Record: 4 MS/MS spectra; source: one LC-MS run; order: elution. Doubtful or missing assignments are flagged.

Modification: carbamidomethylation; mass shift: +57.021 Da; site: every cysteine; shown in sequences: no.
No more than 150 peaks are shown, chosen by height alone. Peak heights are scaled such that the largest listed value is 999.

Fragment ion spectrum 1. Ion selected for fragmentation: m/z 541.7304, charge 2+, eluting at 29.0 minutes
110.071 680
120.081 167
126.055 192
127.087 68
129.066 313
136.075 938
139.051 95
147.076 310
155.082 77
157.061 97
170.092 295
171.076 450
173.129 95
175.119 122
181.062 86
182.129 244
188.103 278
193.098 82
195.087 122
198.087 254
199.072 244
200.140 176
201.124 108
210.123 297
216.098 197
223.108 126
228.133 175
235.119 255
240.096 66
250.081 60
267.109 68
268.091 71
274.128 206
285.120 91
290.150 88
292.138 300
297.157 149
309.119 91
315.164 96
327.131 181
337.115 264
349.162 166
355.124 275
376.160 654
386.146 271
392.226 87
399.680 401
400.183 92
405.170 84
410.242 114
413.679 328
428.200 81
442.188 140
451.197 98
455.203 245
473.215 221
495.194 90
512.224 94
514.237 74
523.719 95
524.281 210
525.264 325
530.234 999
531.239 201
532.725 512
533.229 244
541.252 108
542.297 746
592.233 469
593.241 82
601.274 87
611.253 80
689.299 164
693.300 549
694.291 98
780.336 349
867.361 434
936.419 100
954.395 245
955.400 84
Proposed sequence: QSSSYGPHGY
Confidence: 0.99
Lower-ranked matches: none in contention
Molecular formula: C47H63N13O17 | Precursor error: -0.2 ppm | Bonds covered: 8 of 9 | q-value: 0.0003 | From protein: Hornerin (HRNR, Q86YZ3)
Ion assignments:
- imm. H, 110.071
- int. GP-CO, 127.087
- imm. Y, 136.075
- int. GP, 155.082
- a2, 188.103
- int. HG, 195.087
- b2-H2O, 198.087
- b2-NH3, 199.072
- b2, 216.098
- int. PH, 235.119
- b3-H2O, 285.120
- int. GPH, 292.138
- int. GPHG, 349.162
- y3, 376.160
- b8-H2O(2+), 413.679
- b9-H2O(2+), 442.188
- b9(2+), 451.197
- y4-H2O, 455.203
- y4, 473.215
- y5, 530.234
- y5 iso1, 531.239
- parent-H2O(2+), 532.725
- parent-H2O(2+) iso1, 533.229
- b6-H2O, 592.233
- b6-H2O iso1, 593.241
- b7-H2O, 689.299
- y6, 693.300
- y7, 780.336
- y8, 867.361
- y9, 954.395
- y9 iso1, 955.400

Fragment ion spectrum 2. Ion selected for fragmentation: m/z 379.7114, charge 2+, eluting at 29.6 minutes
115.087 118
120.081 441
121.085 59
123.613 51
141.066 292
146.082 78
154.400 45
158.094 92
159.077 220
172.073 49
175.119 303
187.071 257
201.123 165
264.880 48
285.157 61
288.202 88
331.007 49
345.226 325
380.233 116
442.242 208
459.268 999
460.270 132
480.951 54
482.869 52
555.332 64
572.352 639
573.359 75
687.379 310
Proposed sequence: ADINGLR
Confidence: 0.90
Lower-ranked matches: ADLNGLR, 0.10
Mass alone cannot separate the I and L versions.
Molecular formula: C31H55N11O11 | Precursor error: -0.0 ppm | Bonds covered: 6 of 6 | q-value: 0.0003
Ion assignments (top candidate):
- y1-NH3, 158.094
- a2, 159.077
- int. NG, 172.073
- y1, 175.119
- b2, 187.071
- int. ING, 285.157
- y2, 288.202
- y3, 345.226
- y4-NH3, 442.242
- y4, 459.268
- y4 iso1, 460.270
- y5, 572.352
- y5 iso1, 573.359
- y6, 687.379

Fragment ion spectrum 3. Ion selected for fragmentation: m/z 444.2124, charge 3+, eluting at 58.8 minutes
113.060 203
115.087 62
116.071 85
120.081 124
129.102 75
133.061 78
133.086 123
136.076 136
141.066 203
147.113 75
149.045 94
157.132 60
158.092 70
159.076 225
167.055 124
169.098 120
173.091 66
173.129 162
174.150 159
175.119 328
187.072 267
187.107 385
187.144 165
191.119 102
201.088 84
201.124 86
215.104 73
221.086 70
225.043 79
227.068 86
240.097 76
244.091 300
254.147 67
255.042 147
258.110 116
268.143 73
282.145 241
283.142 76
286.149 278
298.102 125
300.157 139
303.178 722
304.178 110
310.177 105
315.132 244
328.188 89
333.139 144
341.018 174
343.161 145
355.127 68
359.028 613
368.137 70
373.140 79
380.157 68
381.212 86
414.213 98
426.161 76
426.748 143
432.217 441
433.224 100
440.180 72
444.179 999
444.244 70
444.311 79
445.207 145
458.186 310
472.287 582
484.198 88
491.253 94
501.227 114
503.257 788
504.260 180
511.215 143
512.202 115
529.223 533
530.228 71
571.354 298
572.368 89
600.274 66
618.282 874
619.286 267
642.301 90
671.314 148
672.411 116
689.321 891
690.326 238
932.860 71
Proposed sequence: N[Deamidated]VQDAIADAEQR
Confidence: 0.95
Lower-ranked matches: none in contention
Molecular formula: C53H87N17O23 | Precursor error: -0.5 ppm | Bonds covered: 10 of 11 | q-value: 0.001 | From protein: Keratin, type II cytoskeletal 2 epidermal (KRT2, P35908)
Ion assignments:
- y1-NH3, 158.092
- int. DA-CO, 159.076
- int. AE-CO, 173.091
- y1, 175.119
- int. DA, 187.072
- a2, 187.107
- int. AE, 201.088
- b2, 215.104
- int. EQ-H2O, 240.097
- int. QD, 244.091
- int. EQ, 258.110
- y2-NH3, 286.149
- int. DAI, 300.157
- y2, 303.178
- y2 iso1, 304.178
- int. QDA, 315.132
- b3, 343.161
- y3-H2O, 414.213
- y3, 432.217
- y3 iso1, 433.224
- b4-H2O, 440.180
- b4, 458.186
- a5, 501.227
- y4, 503.257
- y4 iso1, 504.260
- b5-H2O, 511.215
- b5-NH3, 512.202
- b5, 529.223
- b5 iso1, 530.228
- y5-H2O, 600.274
- y5, 618.282
- y5 iso1, 619.286
- b6, 642.301
- y6-H2O, 671.314
- y6, 689.321
- y6 iso1, 690.326

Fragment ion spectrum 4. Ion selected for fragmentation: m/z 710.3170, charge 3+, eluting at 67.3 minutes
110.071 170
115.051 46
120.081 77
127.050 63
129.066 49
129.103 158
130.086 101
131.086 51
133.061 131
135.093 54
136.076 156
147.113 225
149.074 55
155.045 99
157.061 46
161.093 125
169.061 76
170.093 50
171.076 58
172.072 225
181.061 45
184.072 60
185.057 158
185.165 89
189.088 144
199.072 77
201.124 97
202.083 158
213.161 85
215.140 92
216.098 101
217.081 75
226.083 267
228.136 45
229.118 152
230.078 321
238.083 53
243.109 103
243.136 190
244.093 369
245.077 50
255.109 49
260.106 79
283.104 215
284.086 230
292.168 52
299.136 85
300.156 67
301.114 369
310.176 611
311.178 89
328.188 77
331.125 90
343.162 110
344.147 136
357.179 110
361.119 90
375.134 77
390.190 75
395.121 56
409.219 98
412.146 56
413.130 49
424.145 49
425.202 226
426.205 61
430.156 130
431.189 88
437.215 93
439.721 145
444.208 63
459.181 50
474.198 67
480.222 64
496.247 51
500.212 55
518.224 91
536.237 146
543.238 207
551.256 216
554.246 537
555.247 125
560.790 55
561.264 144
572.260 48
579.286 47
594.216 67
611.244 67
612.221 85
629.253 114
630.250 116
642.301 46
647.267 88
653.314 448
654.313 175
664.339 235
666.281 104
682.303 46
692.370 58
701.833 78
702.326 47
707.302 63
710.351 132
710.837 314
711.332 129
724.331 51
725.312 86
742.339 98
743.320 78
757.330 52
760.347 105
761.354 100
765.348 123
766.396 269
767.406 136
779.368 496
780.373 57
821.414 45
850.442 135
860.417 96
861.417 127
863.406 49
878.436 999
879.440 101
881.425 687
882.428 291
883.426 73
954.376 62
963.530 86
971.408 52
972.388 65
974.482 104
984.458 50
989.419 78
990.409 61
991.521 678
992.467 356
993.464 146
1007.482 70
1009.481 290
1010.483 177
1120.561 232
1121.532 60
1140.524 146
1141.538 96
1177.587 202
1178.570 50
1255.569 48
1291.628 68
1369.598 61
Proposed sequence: TSQNSELNN[Deamidated]MQDLVEDYK
Confidence: 0.60
Lower-ranked matches: TSQNSELN[Deamidated]NMQDLVEDYK, 0.35
Localization is not certain.
From protein: Keratin, type II cytoskeletal 2 epidermal (KRT2, P35908)
Ion assignments (top candidate):
- y1-H2O, 129.103
- y1-NH3, 130.086
- imm. Y, 136.076
- y1, 147.113
- a2, 161.093
- b2-H2O, 171.076
- b2, 189.088
- y2-H2O, 292.168
- b3-H2O, 299.136
- y2, 310.176
- y2 iso1, 311.178
- int. DLV, 328.188
- int. NSE, 331.125
- int. LNN[Deamidated], 343.162
- int. VED, 344.147
- int. ELN, 357.179
- int. NN[Deamidated]M, 361.119
- int. N[Deamidated]MQ, 375.134
- y3, 425.202
- y3 iso1, 426.205
- b4, 431.189
- int. NSEL, 444.208
- int. QNSE, 459.181
- int. LNN[Deamidated]M, 474.198
- y8-H2O(2+), 496.247
- b5-H2O, 500.212
- b5, 518.224
- y4-H2O, 536.237
- y4, 554.246
- y4 iso1, 555.247
- b6-H2O, 629.253
- b6, 647.267
- y5, 653.314
- y5 iso1, 654.313
- b7-H2O, 742.339
- b7-NH3, 743.320
- b7, 760.347
- b7 iso1, 761.354
- y6, 766.396
- y6 iso1, 767.406
- y7-H2O, 863.406
- y7, 881.425
- y7 iso1, 882.428
- y7 iso2, 883.426
- b9-H2O, 971.408
- b9-NH3, 972.388
- b9, 989.419
- y8-NH3, 992.467
- y8-NH3 iso1, 993.464
- y8, 1009.481
- y8 iso1, 1010.483
- y9, 1140.524
- y11, 1369.598

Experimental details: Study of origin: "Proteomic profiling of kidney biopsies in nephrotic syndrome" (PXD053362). Material from Homo sapiens was analysed. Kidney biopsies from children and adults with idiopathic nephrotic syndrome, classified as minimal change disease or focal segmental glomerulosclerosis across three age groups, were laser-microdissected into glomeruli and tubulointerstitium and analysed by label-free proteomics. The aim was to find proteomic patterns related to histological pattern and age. Protease used: trypsin. MS instrument: Orbitrap Exploris 480 | fragmentation: HCD.